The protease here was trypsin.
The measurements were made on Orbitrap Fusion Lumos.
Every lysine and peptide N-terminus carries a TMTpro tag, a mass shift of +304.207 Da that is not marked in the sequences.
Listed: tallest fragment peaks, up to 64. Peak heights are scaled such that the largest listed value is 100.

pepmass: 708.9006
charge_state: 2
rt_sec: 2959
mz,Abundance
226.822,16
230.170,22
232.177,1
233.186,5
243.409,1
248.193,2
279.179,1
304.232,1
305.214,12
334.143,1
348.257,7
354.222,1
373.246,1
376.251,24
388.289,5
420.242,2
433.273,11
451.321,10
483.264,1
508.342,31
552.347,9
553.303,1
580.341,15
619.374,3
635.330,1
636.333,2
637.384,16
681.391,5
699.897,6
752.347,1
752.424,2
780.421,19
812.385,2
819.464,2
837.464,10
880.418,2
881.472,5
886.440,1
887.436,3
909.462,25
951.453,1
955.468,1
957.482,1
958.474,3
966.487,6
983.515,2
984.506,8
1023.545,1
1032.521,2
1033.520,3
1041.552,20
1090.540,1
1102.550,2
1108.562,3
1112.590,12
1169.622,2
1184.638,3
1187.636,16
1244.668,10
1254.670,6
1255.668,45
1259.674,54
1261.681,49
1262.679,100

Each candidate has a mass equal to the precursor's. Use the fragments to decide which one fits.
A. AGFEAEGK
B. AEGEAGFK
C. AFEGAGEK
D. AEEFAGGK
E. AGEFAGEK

Pick A, AGFEAEGK. b and y ions matched: 11 for A, 4 for B, 6 for C, 6 for D and 7 for E.

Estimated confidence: firm, 99%
Identified fragments: y2 508.342, b6 909.462, b1 376.251, y7 1041.552, b5 780.421, y3 637.384, b3 580.341, intact tag 305.214, b2 433.273, y5 837.464, y1 451.321, a3 552.347, a1 348.257, prec-H2O²⁺ 699.897, b7 966.487, a6 881.472, y3-H2O 619.374, a5 752.424, y7-H2O 1023.545